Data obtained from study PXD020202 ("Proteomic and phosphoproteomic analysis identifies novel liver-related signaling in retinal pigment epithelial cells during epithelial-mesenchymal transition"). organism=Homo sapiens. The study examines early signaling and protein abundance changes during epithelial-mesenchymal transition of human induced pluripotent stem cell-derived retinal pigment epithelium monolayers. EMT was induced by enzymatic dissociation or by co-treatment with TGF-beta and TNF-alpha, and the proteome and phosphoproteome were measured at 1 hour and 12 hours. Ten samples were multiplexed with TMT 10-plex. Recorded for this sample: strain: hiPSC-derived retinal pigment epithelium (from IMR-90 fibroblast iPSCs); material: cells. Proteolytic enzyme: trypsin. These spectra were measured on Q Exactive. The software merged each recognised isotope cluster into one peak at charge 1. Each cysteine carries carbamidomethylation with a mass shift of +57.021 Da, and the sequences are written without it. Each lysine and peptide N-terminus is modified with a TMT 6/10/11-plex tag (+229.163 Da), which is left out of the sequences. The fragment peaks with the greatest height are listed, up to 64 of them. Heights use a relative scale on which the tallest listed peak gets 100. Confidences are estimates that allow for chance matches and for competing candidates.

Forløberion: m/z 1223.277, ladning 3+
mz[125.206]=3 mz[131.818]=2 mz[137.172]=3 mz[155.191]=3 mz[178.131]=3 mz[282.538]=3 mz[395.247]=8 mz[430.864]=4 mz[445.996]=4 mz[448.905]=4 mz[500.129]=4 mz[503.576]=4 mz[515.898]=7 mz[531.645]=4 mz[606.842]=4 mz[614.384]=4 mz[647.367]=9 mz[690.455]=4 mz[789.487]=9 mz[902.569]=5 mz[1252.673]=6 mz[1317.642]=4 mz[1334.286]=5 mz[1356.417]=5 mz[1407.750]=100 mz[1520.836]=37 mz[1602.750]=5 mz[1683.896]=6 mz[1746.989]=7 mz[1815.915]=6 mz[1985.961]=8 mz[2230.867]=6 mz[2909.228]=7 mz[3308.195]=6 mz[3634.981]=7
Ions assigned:
ion	m/z
y12	1317.642
b3	789.487
b3++	395.247
b4	902.569
b8	1407.750
b9	1520.836
b10	1683.896
Interpretation: KSDLFQDDLYPDTAGPEAALEAEEWVSGR (uncertain)
Precursor neutral mass: 3666.809 Da